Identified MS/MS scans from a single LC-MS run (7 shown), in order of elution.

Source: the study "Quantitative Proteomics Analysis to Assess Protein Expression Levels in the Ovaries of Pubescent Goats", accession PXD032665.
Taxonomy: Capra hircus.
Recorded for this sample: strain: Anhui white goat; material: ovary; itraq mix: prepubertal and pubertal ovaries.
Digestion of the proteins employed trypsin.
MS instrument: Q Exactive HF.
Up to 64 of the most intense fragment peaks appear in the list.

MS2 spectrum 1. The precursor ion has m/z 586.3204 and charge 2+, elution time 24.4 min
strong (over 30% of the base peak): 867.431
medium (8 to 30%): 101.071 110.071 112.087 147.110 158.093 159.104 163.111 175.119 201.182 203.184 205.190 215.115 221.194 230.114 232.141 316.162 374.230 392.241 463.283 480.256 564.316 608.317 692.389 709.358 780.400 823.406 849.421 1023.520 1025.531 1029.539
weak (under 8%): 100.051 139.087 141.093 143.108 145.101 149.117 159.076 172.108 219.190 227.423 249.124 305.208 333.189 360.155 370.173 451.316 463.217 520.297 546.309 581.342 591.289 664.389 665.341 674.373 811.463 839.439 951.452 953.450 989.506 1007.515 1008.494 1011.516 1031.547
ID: [iTRAQ8plex]-SATQFTGR
Match confidence: 99%
Other possibilities: none close
Measured neutral mass: 1170.626 Da
Residues whose order the peaks leave open: none
Fragment ions: 175.119 is y1, 232.141 is y2, 333.189 is y3, 480.256 is y4, 608.317 is y5, 709.358 is y6, 780.400 is y7, 392.241 is b1, 463.283 is b2, 692.389 is b4, 158.093 is y1-NH3, 215.115 is y2-NH3, 316.162 is y3-NH3, 591.289 is y5-NH3, 674.373 is b4-H2O, 664.389 is a4, 101.071 is imm(Q), 112.087 is imm(R-NH3)

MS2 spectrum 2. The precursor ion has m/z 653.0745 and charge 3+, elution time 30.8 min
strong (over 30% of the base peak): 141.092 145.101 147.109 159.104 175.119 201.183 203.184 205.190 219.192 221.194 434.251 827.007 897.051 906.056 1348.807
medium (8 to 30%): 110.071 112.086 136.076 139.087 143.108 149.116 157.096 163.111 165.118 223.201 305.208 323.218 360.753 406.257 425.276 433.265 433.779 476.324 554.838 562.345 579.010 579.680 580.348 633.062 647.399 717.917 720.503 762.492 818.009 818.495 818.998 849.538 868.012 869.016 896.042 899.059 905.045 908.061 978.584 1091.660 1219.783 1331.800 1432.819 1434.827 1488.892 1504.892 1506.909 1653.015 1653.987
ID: [iTRAQ8plex]-EK[iTRAQ8plex]LEELK[iTRAQ8plex]R
Match confidence: 99%
Other possibilities: none close
Measured neutral mass: 1956.202 Da
Residues whose order the peaks leave open: L6-K7
Fragment ions: 175.119 is y1, 720.503 is y3, 360.753 is y3 2+, 849.538 is y4, 425.276 is y4 2+, 978.584 is y5, 1091.660 is y6, 762.492 is y7 2+, 434.251 is b1, 433.779 is b2 2+, 554.838 is b4 2+, 1506.909 is y7-NH3, 406.257 is a1, 647.399 is precursor-NH3 3+, 112.086 is imm(R-NH3)

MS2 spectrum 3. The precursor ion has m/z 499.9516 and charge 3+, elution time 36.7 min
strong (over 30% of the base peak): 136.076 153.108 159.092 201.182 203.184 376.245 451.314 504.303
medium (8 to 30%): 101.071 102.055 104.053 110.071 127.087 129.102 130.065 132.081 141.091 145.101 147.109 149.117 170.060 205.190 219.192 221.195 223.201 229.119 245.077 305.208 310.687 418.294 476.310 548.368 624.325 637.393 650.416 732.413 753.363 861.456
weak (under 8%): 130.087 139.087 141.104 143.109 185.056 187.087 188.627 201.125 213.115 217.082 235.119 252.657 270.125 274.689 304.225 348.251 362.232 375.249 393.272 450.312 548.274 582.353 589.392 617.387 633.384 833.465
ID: [iTRAQ8plex]-AQLDEWK[iTRAQ8plex]
Match confidence: 99%
Other possibilities: none close
Measured neutral mass: 1496.833 Da
Residues whose order the peaks leave open: none
Fragment ions: 451.314 is y1, 637.393 is y2, 376.245 is b1, 504.303 is b2, 617.387 is b3, 732.413 is b4, 861.456 is b5, 310.687 is y2-NH3 2+, 348.251 is a1, 476.310 is a2, 589.392 is a3, 833.465 is a5, 245.077 is internal DE, 101.071 is imm(Q), 102.055 is imm(E), 159.092 is imm(W), 305.208 is intact tag

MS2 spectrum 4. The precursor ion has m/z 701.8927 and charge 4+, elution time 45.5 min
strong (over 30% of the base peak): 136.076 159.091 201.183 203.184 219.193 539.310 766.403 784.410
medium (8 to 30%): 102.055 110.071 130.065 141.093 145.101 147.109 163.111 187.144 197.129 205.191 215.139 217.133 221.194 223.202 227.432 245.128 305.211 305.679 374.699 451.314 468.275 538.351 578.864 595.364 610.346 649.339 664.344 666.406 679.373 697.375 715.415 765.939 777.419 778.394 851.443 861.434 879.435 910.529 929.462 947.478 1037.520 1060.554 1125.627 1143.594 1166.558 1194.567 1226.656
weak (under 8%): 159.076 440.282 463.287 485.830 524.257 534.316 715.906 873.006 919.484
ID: [iTRAQ8plex]-YAASSYLTLTGSEWK[iTRAQ8plex]SK[iTRAQ8plex]
Match confidence: 99%
Other possibilities: none close
Measured neutral mass: 2803.542 Da
Residues whose order the peaks leave open: T8-L9, G11-E13
Fragment ions: 451.314 is y1, 538.351 is y2, 485.830 is y3 2+, 578.864 is y4 2+, 715.415 is y7 2+, 765.939 is y8 2+, 873.006 is y10 2+, 468.275 is b1, 539.310 is b2, 610.346 is b3, 697.375 is b4, 784.410 is b5, 947.478 is b6, 1060.554 is b7, 679.373 is b4-H2O, 766.403 is b5-H2O, 929.462 is b6-H2O, 1143.594 is b8-H2O, 440.282 is a1, 919.484 is a6, 159.076 is internal AS, 187.144 is internal LT-CO, 197.129 is internal LT-H2O, 215.139 is internal LT, 102.055 is imm(E), 136.076 is imm(Y), 159.091 is imm(W), 305.211 is intact tag

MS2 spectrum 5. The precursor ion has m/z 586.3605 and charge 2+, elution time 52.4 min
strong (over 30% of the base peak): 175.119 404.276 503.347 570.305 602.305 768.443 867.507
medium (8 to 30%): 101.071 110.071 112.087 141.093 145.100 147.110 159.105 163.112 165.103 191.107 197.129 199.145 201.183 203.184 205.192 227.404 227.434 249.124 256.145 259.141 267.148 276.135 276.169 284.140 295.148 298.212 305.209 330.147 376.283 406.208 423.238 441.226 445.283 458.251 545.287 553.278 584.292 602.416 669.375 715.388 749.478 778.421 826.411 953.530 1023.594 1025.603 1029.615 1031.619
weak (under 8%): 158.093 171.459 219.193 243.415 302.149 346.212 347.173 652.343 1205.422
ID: [iTRAQ8plex]-VVVFFTR
Match confidence: 99%
Other possibilities: none close
Measured neutral mass: 1170.706 Da
Residues whose order the peaks leave open: none
Fragment ions: 175.119 is y1, 276.169 is y2, 423.238 is y3, 570.305 is y4, 669.375 is y5, 768.443 is y6, 404.276 is b1, 503.347 is b2, 602.416 is b3, 749.478 is b4, 158.093 is y1-NH3, 259.141 is y2-NH3, 406.208 is y3-NH3, 553.278 is y4-NH3, 652.343 is y5-NH3, 376.283 is a1, 346.212 is internal VVF, 112.087 is imm(R-NH3)

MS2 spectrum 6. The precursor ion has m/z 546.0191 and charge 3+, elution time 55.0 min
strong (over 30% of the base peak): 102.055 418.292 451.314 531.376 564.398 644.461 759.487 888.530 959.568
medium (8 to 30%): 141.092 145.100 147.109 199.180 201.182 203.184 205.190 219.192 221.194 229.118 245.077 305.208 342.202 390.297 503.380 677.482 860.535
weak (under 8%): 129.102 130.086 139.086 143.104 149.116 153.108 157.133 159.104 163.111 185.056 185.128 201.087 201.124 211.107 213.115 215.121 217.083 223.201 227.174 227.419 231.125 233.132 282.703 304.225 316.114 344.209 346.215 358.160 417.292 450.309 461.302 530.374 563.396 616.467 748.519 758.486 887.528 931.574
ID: [iTRAQ8plex]-LLLDEAILK[iTRAQ8plex]
Match confidence: 99%
Other possibilities: none close
Measured neutral mass: 1635.035 Da
Residues whose order the peaks leave open: none
Fragment ions: 451.314 is y1, 564.398 is y2, 282.703 is y2 2+, 677.482 is y3, 748.519 is y4, 418.292 is b1, 531.376 is b2, 644.461 is b3, 759.487 is b4, 888.530 is b5, 959.568 is b6, 860.535 is y5-NH3, 390.297 is a1, 503.380 is a2, 616.467 is a3, 931.574 is a6, 157.133 is internal AI-CO, 185.128 is internal AI, 199.180 is internal LL-CO, 201.087 is internal EA, 201.124 is internal LD-CO, 217.083 is internal DE-CO, 227.174 is internal LL, 229.118 is internal LD, 245.077 is internal DE, 316.114 is internal DEA, 342.202 is internal LLD, 358.160 is internal LDE, 102.055 is imm(E), 305.208 is intact tag

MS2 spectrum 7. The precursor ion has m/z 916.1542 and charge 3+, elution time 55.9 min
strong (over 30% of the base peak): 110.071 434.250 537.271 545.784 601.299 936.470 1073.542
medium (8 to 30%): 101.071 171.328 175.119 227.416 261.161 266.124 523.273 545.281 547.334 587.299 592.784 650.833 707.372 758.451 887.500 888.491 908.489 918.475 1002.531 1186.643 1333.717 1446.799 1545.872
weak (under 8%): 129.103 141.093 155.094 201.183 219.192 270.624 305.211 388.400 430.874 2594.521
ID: [iTRAQ8plex]-ELC[Carbamidomethyl]TQHQVLFIADEIQTGLAR
Match confidence: 99%
Other possibilities: none close
Measured neutral mass: 2745.441 Da
Residues whose order the peaks leave open: T4-Q5, I11-A12, I15-A20
Fragment ions: 175.119 is y1, 758.451 is y7, 887.500 is y8, 1002.531 is y9, 1186.643 is y11, 1333.717 is y12, 1446.799 is y13, 1545.872 is y14, 434.250 is b1, 547.334 is b2, 707.372 is b3, 936.470 is b5, 1073.542 is b6, 537.271 is b6 2+, 601.299 is b7 2+, 650.833 is b8 2+, 918.475 is b5-H2O, 592.784 is b7-NH3 2+, 261.161 is internal LF, 266.124 is internal QH, 101.071 is imm(Q), 110.071 is imm(H), 305.211 is intact tag